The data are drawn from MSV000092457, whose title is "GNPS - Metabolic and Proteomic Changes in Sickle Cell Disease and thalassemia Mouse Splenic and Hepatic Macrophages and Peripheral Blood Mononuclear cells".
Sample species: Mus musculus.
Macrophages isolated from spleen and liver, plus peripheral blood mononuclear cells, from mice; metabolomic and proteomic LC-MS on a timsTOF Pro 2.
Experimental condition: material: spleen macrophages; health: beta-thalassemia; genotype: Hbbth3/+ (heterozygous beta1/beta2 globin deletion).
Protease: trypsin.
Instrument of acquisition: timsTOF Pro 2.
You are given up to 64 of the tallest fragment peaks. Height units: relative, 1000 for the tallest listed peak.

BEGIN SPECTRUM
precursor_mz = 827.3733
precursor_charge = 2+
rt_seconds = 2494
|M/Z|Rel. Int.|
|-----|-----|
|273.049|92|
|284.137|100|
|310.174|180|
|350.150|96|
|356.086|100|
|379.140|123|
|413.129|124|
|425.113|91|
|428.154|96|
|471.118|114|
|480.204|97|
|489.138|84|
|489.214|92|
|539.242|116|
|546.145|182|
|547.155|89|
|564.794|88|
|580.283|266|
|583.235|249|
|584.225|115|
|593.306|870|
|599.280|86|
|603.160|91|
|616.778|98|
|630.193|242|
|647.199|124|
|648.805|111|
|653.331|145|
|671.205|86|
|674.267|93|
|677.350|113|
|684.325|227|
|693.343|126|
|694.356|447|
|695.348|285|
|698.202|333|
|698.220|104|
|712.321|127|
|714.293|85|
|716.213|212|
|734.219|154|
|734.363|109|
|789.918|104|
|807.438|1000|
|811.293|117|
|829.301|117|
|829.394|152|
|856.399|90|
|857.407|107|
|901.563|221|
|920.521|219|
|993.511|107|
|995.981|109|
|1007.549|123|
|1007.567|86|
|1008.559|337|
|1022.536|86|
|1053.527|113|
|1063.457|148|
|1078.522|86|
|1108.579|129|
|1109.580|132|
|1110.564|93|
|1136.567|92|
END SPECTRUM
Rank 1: C[Pyro-carbamidomethyl]ETDGTSILTPWYK
Match probability: 0.70
Next best: n/a
Fragment matches: y6+ = 807.438, y4+ = 593.306, y5+ = 694.356, y7+ = 920.521, b7-H2O+ = 716.213, b5+ = 546.145, y2+ = 310.174, b7+ = 734.219, b6+ = 647.199, y8+ = 1007.549, b8-H2O+ = 829.301, b4-H2O+ = 471.118, b3-H2O+ = 356.086, b2+ = 273.049, b4+ = 489.138